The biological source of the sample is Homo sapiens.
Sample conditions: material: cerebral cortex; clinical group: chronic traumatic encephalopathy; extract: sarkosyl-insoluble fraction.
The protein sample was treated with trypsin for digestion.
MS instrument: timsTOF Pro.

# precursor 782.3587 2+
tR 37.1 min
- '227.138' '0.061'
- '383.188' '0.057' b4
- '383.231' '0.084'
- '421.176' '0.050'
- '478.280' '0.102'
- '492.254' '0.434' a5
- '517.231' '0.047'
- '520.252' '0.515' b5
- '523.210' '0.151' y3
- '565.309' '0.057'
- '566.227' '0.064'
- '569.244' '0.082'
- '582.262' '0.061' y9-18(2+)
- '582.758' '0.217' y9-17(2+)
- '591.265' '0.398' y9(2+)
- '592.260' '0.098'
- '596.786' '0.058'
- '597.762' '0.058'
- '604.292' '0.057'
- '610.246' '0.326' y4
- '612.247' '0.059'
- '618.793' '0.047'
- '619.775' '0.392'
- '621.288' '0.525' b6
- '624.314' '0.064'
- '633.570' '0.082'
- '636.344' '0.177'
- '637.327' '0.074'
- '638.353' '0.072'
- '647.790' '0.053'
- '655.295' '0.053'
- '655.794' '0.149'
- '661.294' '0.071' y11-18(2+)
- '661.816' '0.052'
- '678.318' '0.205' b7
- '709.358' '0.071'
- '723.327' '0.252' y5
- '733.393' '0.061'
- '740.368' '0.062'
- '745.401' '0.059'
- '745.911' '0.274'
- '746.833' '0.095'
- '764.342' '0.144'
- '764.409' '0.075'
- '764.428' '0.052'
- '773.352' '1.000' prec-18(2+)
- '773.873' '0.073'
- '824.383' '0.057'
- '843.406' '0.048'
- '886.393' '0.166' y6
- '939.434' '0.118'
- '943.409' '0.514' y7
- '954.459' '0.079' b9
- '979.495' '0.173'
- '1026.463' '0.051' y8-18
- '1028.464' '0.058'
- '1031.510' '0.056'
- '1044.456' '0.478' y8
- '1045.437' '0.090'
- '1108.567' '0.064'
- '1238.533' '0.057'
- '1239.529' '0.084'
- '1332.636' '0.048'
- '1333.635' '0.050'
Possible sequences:
#1 [Glu->pyro-Glu]-ELSAHTGYLSC[Propionamide]C[Propionamide]R, probability 60%
#2 another sequence or form, probability 40%